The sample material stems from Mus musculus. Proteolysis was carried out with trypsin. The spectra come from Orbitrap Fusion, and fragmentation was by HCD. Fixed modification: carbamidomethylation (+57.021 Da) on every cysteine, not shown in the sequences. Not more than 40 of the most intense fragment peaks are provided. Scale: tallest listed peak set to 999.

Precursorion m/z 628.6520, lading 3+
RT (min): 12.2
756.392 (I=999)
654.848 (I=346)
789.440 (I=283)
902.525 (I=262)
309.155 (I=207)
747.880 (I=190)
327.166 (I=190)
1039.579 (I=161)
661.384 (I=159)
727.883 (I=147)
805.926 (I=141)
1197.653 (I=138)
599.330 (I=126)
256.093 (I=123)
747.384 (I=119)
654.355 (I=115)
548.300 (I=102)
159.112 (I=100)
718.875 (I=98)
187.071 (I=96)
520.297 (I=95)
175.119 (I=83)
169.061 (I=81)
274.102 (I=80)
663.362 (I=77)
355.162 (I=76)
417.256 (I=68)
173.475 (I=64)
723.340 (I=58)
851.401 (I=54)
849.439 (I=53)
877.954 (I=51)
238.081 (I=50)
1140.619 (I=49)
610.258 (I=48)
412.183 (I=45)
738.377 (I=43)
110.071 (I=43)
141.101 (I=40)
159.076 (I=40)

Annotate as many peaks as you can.
y12++ 756.392, y10-NH3++ 654.848, y5+ 789.440, y6+ 902.525, y12-NH3++ 747.880, y7+ 1039.579, y4+ 661.384, y11++ 727.883, y13++ 805.926, y9+ 1197.653, y9++ 599.330, b3-H2O+ 256.093, y12-H2O++ 747.384, y10-H2O++ 654.355, y3+ 548.300, y11-H2O++ 718.875, b2+ 187.071, y7++ 520.297, y1+ 175.119, b2-H2O+ 169.061, b3+ 274.102, y10++ 663.362, b4-H2O+ 355.162, y2+ 417.256, y14++ 849.439, y15++ 877.954, y8+ 1140.619, b5-H2O+ 412.183, immonium H 110.071, a2+ 159.076

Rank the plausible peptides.
- EGSVGEQGTHLQLMK(gg)R, 0.99

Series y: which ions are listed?
y1, y2, y3, y4, y5, y6, y7, y8, y9, y10, y11, y12, y13, y14 and y15.